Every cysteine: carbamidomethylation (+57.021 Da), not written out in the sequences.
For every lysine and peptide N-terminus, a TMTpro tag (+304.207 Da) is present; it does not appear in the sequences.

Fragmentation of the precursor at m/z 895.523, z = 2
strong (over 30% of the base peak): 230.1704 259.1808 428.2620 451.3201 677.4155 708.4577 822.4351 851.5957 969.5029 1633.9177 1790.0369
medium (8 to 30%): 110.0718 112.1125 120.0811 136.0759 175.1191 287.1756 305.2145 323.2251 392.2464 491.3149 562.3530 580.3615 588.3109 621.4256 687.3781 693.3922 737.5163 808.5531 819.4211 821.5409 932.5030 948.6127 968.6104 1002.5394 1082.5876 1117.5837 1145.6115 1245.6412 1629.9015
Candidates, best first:
1. SVAMEFLSGLK - high, 99%
Formula: C69[13C]14H138N14[15N]4O22S; Matched intensity: 46%; Protein match: U5 small nuclear ribonucleoprotein TSSC4 (TSSC4, A0A9F3W193); Position in protein: 187-197; Precursor neutral mass: 1789.031 Da
Peak labels: 1790.0369 prec+, 451.3201 y1+, 822.4351 b5+, 708.4577 y4+, 969.5029 b6+, 1082.5876 b7+, 305.2145 intact tag, 392.2464 b1+, 562.3530 b3+, 621.4256 y3+, 120.0811 Imm-F, 693.3922 b4+, 821.5409 y5+, 491.3149 b2+, 968.6104 y6+

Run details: Taxonomy: Python bivittatus. Sample conditions: material: heart ventricle tissue; mixed: pooled feeding timepoints (TMT multiplex). Digest: trypsin. MS used: Q Exactive HF-X. Note that fragments of known charge are reported as if singly charged.